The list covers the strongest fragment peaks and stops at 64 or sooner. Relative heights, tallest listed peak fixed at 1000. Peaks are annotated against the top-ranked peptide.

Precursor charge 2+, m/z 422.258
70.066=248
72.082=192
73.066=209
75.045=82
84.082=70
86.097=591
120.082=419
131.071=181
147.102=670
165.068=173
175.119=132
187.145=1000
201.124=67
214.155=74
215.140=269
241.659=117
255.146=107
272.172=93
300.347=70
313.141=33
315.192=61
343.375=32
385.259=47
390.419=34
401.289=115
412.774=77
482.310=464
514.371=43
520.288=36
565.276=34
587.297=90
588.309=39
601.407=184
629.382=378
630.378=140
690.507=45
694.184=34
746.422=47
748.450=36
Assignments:
175.119: y1 +R
272.172: y2 +P
385.259: y3 +L
482.310: y4 +P
241.659: y4++
629.382: y5 +F
315.192: y5++
215.140: b2 +TI
255.146: y2-NH3
187.145: a2
70.066: Imm-P
86.097: Imm-L/I
120.082: Imm-F
Best candidate: TIFPLPR (confidence 0.99)
Formula: C41H66N10O9
Explained intensity: 58%
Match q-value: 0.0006
Source protein: DNA ligase (PF3D7_1304100, Q8IES4)
Protein positions: 285-291
Taxon: Plasmodium falciparum
Observed mass: 842.501 Da
Order not fixed by the main ion series: T1-I2

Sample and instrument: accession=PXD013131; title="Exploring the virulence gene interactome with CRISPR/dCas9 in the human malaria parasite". Taxon: Plasmodium falciparum 3D7. The sample: strain: 3D7. For digestion, trypsin was used. Note that the data were acquired on Q Exactive HF-X with HCD fragmentation.